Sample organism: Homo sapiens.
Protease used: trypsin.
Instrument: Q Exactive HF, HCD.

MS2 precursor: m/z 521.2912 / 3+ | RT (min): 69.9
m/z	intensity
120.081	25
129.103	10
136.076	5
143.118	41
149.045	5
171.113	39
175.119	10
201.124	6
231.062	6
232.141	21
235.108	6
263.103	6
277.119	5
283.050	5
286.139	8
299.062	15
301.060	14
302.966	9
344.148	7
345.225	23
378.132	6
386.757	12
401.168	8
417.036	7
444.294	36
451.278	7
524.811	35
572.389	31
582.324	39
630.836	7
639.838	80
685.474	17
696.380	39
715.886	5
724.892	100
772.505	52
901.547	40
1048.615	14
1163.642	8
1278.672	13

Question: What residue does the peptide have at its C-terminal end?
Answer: R = arginine.

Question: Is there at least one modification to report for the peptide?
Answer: None.

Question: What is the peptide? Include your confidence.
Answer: LGLDDFESLKVIGR
Chance of being right: 0.99

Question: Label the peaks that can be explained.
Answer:
- y1, 175.12
- y2, 232.14
- y3, 345.23
- y4, 444.29
- y5, 572.39
- y6, 685.47
- y7, 772.51
- y7++, 386.76
- y8, 901.55
- y8++, 451.28
- y9, 1048.62
- y9++, 524.81
- y10, 1163.64
- y10++, 582.32
- y11, 1278.67
- y11++, 639.84
- y12++, 696.38
- y13++, 724.89
- b2, 171.11
- y11-H2O++, 630.84
- y13-H2O++, 715.89
- a2, 143.12
- int(SL), 201.12
- int(DD), 231.06
- int(DF-CO), 235.11
- int(DF), 263.10
- int(FE), 277.12
- int(GLD), 286.14
- int(LDD), 344.15
- int(DDF), 378.13
- int(GLDD), 401.17
- Imm-F, 120.08

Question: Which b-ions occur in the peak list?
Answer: b2.

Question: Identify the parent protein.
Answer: Serine/threonine-protein kinase 38-like (STK38L, Q9Y2H1), residues 85 to 98.